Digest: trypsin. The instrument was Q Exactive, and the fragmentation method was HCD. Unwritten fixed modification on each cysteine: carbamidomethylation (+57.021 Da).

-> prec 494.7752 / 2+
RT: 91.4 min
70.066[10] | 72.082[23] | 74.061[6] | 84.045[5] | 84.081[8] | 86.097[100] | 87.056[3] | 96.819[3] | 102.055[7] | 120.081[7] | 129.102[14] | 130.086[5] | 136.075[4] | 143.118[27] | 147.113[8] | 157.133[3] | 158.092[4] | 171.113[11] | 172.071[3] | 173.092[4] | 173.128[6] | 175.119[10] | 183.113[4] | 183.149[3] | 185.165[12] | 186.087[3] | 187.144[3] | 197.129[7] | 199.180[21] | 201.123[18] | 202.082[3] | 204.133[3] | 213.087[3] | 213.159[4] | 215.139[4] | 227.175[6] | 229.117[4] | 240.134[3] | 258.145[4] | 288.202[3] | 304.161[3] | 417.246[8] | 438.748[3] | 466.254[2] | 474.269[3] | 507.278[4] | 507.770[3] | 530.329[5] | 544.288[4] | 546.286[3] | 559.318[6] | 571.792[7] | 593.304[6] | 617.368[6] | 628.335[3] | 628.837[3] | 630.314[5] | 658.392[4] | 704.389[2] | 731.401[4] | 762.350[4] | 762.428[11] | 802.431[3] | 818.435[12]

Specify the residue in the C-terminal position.
R, that is, arginine.

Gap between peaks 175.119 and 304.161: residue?
The gap amounts to 129.042; the matching residue is glutamate (E) at residue mass 129.043.

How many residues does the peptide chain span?
It contains 9 residues.

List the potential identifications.
GLSNSLIER, high, 99%

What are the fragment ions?
86.10,Imm-L/I
143.12,a2+
199.18,internal-LI-CO
201.12,internal-LS
818.44,y7+
171.11,b2+
175.12,y1+
417.25,y3+
102.06,Imm-E
173.13,internal-LS-CO
227.18,internal-LI
530.33,y4+
84.05,Imm-E-H2O
258.15,b3+
158.09,y1-NH3+
183.11,internal-LS-H2O
731.40,y6+
240.13,b3-H2O+
87.06,Imm-N
304.16,y2+
202.08,internal-SN

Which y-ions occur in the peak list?
y1, y2, y3, y4, y6 and y7.